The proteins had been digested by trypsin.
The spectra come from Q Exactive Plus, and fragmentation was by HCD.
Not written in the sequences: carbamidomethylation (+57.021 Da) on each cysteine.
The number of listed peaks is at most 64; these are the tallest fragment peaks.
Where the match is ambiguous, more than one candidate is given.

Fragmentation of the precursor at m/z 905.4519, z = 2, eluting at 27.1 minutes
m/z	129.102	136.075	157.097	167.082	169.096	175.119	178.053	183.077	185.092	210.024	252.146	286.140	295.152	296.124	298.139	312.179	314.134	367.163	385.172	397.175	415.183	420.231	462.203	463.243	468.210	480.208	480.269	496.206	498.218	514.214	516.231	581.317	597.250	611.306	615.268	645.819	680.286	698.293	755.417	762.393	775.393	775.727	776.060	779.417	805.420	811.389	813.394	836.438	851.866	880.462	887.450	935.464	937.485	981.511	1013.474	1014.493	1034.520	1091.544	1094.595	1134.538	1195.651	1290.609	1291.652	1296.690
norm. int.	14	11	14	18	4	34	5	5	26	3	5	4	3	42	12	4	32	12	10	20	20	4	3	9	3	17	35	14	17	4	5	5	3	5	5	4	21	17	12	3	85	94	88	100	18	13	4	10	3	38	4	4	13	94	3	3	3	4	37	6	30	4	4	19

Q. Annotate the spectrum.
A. {"175.12": "y1", "312.18": "y2", "480.27": "y4", "581.32": "y5", "779.42": "y7", "880.46": "y8", "981.51": "y9", "1094.60": "y10", "1195.65": "y11", "1296.69": "y12", "805.42": "y15^2", "298.14": "b3", "385.17": "b4", "514.21": "b5", "615.27": "b6", "295.15": "y2-NH3", "463.24": "y4-NH3", "762.39": "y7-NH3", "183.08": "b2-H2O", "367.16": "b4-H2O", "496.21": "b5-H2O", "597.25": "b6-H2O", "698.29": "b7-H2O", "811.39": "b8-H2O", "1013.47": "b10-H2O", "157.10": "internal PS-CO", "167.08": "internal PS-H2O", "169.10": "internal AP", "185.09": "internal PS", "296.12": "internal PSE-H2O", "314.13": "internal PSE", "415.18": "internal PSET", "516.23": "internal PSETT"}

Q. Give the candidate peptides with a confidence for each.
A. [Acetyl]-SAPSETTITTPTTPAHR - confident

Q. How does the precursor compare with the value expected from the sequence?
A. The calculated value is m/z 905.4525, and the resulting error is -0.7 ppm.